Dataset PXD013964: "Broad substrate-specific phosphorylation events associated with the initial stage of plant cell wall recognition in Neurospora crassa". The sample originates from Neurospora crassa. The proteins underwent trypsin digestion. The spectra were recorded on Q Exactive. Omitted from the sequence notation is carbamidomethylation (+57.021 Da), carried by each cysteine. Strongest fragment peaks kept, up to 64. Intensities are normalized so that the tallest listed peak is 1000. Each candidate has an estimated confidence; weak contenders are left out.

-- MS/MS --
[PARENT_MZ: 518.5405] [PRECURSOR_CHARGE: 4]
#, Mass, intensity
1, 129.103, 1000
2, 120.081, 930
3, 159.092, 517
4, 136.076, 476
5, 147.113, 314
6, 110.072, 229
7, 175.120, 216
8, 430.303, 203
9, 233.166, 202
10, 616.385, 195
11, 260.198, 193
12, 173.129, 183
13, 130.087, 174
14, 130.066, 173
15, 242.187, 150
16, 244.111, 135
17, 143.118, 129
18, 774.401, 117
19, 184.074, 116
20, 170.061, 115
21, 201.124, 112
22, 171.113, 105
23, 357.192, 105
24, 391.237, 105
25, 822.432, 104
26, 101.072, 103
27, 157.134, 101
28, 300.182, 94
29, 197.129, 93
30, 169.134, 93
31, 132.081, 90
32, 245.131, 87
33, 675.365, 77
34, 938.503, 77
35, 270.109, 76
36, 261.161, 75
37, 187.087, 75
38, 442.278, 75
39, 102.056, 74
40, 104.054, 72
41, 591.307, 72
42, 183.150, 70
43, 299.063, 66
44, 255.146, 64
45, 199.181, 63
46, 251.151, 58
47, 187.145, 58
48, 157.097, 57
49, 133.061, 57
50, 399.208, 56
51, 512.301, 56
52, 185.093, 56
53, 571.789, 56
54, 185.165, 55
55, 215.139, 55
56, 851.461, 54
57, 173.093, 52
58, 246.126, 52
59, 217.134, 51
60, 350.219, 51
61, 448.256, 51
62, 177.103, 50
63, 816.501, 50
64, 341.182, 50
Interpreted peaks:
immonium M: 104.054
y(1)-H2O+: 129.103
y(1)-NH3+: 130.087
y(1)+: 147.113
immonium W: 159.092
y(3)++: 187.145
b(2)+: 242.187
y(2)+: 260.198
y(5)-NH3++: 300.182
LWG internal: 357.192
y(4)+: 430.303
b(10)++: 571.789
y(5)+: 616.385
y(7)+: 816.501
Interpretation: LKMDADNRPTISLWGILK
Match probability: 90%
Competing matches: none
Molecular formula: C93H155N25O26S
Monoisotopic mass: 2070.1296 Da
Precursor mass error: +1.6 ppm
Matched intensity: 36%
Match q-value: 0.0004